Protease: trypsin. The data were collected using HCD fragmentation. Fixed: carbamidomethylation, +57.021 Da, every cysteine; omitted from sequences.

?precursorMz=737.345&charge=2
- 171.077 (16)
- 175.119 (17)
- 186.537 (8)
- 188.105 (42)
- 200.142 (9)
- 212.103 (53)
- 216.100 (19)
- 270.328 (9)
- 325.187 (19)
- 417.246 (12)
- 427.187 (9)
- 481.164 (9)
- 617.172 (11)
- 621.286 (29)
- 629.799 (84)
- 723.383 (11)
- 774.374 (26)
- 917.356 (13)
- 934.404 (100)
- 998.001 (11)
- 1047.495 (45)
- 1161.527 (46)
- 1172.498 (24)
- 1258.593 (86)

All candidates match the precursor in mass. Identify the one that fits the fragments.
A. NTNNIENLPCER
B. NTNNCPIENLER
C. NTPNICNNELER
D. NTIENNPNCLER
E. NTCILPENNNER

NTPNICNNELER, option C.

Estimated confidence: 99%
Peak identities: 175.119 y1, 417.246 y3, 774.374 y6, 934.404 y7, 1047.495 y8, 1161.527 y9, 1258.593 y10, 629.799 y10 2+, 216.100 b2, 427.187 b4, 621.286 y10-NH3 2+, 188.105 a2, 212.103 int. PN, 325.187 int. PNI